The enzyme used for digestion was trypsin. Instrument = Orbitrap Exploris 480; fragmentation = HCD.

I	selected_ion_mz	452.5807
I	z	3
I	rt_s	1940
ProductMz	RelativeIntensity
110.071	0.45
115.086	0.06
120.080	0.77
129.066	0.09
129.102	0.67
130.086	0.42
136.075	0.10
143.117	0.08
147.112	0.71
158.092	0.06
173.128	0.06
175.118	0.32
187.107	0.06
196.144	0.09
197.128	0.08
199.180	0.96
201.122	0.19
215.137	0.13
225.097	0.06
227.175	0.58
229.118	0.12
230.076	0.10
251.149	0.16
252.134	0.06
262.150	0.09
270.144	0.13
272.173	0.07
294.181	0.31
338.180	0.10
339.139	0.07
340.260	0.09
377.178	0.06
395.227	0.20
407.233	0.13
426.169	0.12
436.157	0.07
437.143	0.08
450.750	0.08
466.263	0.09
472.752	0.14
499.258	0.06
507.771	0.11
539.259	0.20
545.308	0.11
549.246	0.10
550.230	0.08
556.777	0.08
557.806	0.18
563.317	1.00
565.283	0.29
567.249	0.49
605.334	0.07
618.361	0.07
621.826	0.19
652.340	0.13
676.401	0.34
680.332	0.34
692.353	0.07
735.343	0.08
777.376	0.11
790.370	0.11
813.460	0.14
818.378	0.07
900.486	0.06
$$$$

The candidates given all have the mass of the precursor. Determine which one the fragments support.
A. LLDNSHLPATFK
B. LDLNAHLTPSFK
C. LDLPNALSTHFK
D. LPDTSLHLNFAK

It is A, LLDNSHLPATFK. Matched b and y ions per candidate: 15 for A, 7 for B, 5 for C and 2 for D.

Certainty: 99%
Assigned peaks:
m/z 110.07: imm. H
m/z 120.08: imm. F
m/z 129.10: y1-H2O
m/z 130.09: y1-NH3
m/z 147.11: y1
m/z 199.18: a2
m/z 201.12: internal LD-CO
m/z 225.10: internal SH
m/z 227.18: b2
m/z 229.12: internal LD
m/z 230.08: internal DN
m/z 251.15: internal HL
m/z 252.13: internal PAT-H2O
m/z 270.14: internal PAT
m/z 294.18: y2
m/z 338.18: internal SHL
m/z 339.14: internal NSH
m/z 395.23: y3
m/z 407.23: y7++
m/z 450.75: y8++
m/z 466.26: y4
m/z 499.26: y9-NH3++
m/z 507.77: y9++
m/z 545.31: y5-H2O
m/z 563.32: y5
m/z 565.28: y10++
m/z 621.83: y11++
m/z 652.34: a6
m/z 676.40: y6
m/z 680.33: b6
m/z 813.46: y7
m/z 900.49: y8